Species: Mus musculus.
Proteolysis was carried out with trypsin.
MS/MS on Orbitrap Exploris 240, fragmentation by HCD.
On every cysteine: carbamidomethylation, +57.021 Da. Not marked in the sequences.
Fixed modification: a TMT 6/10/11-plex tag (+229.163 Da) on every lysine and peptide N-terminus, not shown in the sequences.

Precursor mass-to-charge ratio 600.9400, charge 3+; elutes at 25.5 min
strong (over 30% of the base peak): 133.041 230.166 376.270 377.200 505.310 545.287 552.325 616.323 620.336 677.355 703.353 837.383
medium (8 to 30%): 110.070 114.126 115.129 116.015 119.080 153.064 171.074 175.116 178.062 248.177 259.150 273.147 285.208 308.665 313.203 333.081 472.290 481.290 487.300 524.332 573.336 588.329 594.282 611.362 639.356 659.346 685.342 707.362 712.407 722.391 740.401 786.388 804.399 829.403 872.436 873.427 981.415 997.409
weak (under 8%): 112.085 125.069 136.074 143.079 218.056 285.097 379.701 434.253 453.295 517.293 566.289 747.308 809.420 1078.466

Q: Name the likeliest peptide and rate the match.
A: M[Oxidation]PAASTCCGDEK [0.99]

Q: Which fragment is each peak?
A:
- 376.270: y1 +K
- 505.310: y2 +E
- 620.336: y3 +D
- 677.355: y4 +G
- 837.383: y5 +C
- 997.409: y6 +C
- 377.200: b1 +M[Oxidation]
- 545.287: b3 +PA
- 616.323: b4 +A
- 703.353: b5 +S
- 804.399: b6 +T
- 487.300: y2-18
- 659.346: y4-18
- 481.290: b3-64
- 552.325: b4-64
- 639.356: b5-64
- 685.342: b5-18
- 740.401: b6-64
- 786.388: b6-18
- 517.293: a3
- 588.329: a4
- 143.079: internal AA
- 218.056: internal CG
- 333.081: internal CGD
- 133.041: Imm-C(cam)
- 230.166: tag ion